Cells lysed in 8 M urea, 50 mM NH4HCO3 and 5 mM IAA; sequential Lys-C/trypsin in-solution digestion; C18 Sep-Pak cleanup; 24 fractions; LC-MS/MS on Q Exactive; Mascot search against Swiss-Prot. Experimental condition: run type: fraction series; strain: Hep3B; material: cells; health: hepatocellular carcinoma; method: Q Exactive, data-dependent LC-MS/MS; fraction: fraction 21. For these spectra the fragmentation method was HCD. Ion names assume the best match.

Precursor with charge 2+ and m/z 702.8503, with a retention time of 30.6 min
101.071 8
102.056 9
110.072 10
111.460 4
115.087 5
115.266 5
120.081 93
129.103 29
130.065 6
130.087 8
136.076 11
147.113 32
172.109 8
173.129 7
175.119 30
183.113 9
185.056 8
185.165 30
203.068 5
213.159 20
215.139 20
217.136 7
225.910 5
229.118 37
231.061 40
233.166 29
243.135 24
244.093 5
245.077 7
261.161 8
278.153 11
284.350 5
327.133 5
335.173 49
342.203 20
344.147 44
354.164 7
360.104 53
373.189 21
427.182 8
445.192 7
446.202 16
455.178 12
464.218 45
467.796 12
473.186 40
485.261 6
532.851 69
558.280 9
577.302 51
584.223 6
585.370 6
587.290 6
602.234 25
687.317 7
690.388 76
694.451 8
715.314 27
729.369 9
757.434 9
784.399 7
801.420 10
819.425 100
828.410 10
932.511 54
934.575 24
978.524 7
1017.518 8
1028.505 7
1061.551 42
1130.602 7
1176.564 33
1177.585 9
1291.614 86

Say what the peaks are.
mz,ion
102.056,Imm-E
129.103,y1-18
130.087,y1-17
147.113,y1
203.068,N[Deamidated]D-28 internal
215.139,EL-28 internal
229.118,b2
231.061,N[Deamidated]D internal
243.135,EL internal
245.077,DE internal
278.153,y2
335.173,y3
344.147,b3
360.104,N[Deamidated]DE internal
445.192,a4
446.202,y4-18
455.178,b4-18
464.218,y4
473.186,b4
485.261,ELEI internal
577.302,y5
687.317,a6
690.388,y6
715.314,b6
801.420,y7-18
819.425,y7
828.410,b7
932.511,y8
1061.551,y9
1176.564,y10
1291.614,y11

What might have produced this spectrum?
1. LN[Deamidated]DELEIIEGMK [99%]